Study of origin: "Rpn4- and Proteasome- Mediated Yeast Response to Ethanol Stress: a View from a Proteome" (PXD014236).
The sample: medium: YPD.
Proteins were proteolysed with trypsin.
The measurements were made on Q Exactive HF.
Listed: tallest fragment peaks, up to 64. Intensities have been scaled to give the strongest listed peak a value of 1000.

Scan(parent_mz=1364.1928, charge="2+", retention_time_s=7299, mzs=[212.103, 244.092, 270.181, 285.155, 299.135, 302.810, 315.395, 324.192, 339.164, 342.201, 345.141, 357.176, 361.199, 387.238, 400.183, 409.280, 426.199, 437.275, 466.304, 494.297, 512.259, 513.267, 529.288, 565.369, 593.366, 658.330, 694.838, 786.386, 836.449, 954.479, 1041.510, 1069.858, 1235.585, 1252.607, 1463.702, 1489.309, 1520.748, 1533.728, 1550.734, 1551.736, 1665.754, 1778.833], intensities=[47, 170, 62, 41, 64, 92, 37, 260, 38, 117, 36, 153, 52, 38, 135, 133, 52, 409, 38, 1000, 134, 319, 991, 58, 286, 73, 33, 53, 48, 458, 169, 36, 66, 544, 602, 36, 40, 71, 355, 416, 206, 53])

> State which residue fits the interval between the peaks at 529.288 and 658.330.
Here the gap is 129.042, a match for glutamate (E) with its residue mass of 129.043.

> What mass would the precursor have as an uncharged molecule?
M = (m/z − 1.00728) × 2 = 2726.371 Da.

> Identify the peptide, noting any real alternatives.
[-17.0265]-QIVLGVQDLLDSPNPNSPAQEPAWR
ID confidence: confident, 99%

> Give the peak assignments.
494.297: b5
529.288: y4
1463.702: y13
1252.607: y11
954.479: y8
1551.736: y14+i
437.275: b4
1550.734: y14
593.366: b6
324.192: b3
1665.754: y15
244.092: int(QD)
1041.510: y9
357.176: int(QDL)
400.183: int(GVQD)
512.259: y4-NH3
409.280: a4
342.201: int(DLL)
658.330: y5
1235.585: y11-NH3
299.135: int(SPN)
270.181: int(VLG)
565.369: a6
1778.833: y16
786.386: y6
361.199: y2
426.199: int(PAQE)
836.449: b8
212.103: int(PN)
285.155: int(GVQ)
466.304: a5

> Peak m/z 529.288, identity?
m/z 529.288 is due to y4, that is, the last 4 residues (PAWR), charge 1+.

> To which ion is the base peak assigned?
m/z 494.297 is assigned as b5, that is, the first 5 residues (QIVLG), charge 1+.

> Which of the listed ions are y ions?
y2, y4, y5, y6, y8, y9, y11, y13, y14, y15 and y16.